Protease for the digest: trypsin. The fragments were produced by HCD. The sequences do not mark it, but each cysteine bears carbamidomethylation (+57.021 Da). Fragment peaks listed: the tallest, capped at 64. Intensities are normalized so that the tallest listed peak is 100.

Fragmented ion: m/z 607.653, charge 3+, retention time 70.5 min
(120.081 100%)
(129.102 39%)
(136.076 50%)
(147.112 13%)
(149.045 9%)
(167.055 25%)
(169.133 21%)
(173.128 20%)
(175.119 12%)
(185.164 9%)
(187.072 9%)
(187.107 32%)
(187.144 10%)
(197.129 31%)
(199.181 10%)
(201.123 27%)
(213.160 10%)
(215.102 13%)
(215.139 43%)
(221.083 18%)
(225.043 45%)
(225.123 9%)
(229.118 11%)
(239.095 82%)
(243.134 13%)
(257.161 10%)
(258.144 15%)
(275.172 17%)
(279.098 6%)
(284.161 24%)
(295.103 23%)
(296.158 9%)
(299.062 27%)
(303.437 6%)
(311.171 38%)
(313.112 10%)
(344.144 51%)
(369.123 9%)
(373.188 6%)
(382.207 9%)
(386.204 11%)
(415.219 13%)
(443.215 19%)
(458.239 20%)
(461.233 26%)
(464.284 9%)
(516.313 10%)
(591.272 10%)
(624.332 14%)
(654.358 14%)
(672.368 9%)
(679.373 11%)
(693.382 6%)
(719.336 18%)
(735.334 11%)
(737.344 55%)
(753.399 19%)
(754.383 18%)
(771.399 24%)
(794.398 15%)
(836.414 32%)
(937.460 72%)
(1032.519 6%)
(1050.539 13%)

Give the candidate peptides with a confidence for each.
EIAPVNFLTVEFGEQK [99%]

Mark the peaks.
120.08 (immonium F); 937.46 (y8); 737.34 (y6); 215.14 (a2); 129.10 (y1-H2O); 311.17 (internal PVN); 836.41 (y7); 461.23 (y4); 771.40 (b7); 458.24 (internal PVNF); 753.40 (b7-H2O); 719.34 (y6-H2O); 754.38 (y13++); 275.17 (y2); 258.14 (y2-NH3); 624.33 (b6); 147.11 (y1); 1050.54 (y9); 243.13 (b2); 386.20 (y3-H2O); 591.27 (y5-NH3); 257.16 (y2-H2O); 382.21 (internal APVN); 296.16 (b3-H2O); 225.12 (b2-H2O); 672.37 (internal PVNFLT); 1032.52 (y9-H2O)

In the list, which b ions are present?
b2, b6 and b7.

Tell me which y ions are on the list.
y1, y2, y4, y6, y7, y8, y9 and y13.

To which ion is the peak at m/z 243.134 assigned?
The ion at m/z 243.134 is b2, corresponding to the first 2 residues (EI), charge 1+.

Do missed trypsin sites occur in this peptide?
No missed cleavages.